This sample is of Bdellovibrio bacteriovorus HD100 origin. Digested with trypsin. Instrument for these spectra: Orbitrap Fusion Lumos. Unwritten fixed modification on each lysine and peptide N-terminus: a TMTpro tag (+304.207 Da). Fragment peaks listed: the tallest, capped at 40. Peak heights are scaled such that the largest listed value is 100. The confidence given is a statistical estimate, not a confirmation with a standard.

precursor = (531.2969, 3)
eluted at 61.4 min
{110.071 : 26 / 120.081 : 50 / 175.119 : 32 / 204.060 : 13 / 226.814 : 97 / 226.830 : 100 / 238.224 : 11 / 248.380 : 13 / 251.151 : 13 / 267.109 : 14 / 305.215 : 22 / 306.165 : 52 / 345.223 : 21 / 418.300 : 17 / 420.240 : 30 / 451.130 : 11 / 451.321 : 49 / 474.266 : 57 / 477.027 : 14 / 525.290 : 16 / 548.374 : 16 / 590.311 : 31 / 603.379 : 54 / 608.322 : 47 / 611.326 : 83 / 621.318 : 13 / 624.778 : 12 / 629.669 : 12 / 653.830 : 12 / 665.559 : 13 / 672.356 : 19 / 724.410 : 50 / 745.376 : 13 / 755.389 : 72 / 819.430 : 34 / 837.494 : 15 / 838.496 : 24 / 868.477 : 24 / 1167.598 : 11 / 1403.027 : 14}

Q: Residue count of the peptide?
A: Its length is 11 residues.

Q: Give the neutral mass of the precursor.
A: By the relation M = (m/z − 1.00728) × 3, M is 1590.869 Da.

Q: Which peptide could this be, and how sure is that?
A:
* DSTFIIHEAVR 99%

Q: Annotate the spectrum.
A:
110.071  immonium H
120.081  immonium F
175.119  y1
251.151  internal IH
267.109  internal HE
305.215  intact tag
306.165  y5^2
345.223  y3
420.240  b1
474.266  y4
525.290  precursor-H2O^3
590.311  b3-H2O
608.322  b3
611.326  y5
724.410  y6
755.389  b4
837.494  y7
868.477  b5